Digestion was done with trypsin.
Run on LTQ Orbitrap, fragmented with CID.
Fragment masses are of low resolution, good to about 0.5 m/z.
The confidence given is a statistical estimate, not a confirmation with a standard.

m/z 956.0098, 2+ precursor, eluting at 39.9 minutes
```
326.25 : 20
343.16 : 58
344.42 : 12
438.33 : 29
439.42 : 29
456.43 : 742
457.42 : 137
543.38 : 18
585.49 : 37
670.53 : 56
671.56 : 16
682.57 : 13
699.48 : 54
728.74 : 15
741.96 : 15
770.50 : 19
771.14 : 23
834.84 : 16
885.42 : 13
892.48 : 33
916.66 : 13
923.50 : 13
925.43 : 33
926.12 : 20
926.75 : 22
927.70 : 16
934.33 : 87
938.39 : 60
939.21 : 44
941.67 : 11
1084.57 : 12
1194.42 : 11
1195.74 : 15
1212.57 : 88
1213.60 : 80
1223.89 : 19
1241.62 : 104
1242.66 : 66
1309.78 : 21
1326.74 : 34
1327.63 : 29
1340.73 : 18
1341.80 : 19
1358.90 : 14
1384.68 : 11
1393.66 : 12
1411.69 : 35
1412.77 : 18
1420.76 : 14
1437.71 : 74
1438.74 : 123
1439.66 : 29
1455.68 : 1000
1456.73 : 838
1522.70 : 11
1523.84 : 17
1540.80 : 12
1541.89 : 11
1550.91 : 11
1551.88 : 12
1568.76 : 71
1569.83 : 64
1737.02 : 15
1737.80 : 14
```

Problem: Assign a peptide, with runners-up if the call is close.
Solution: AATKGRNPSTGAEVDIPAR (confidence 99%)

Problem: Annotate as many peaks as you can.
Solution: 343.16 y3; 456.43 y4; 670.53 y6; 1212.57 y12; 1326.74 y13; 585.49 b6; 699.48 b7; 1241.62 b13; 1455.68 b15; 1568.76 b16; 326.25 y3-NH3; 438.33 y4-H2O; 1309.78 y13-NH3; 1437.71 b15-H2O; 1438.74 b15-NH3; 457.42 y4 M+1; 671.56 y6 M+1; 1213.60 y12 M+1; 1242.66 b13 M+1; 1327.63 y13 M+1; 1439.66 b15-NH3 M+1; 1456.73 b15 M+1; 1569.83 b16 M+1

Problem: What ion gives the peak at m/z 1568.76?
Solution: Ion b16 is the peak at m/z 1568.76: the first 16 residues (AATKGRNPSTGAEVDI), charge 1+.

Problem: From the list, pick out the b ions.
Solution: b6, b7, b13, b15 and b16.

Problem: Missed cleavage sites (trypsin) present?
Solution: Missed sites: 2, after K4 and R6.

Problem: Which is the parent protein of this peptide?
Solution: DNA-binding protein HRL53 (P02348, Rhizobium leguminosarum), residues 56 to 74.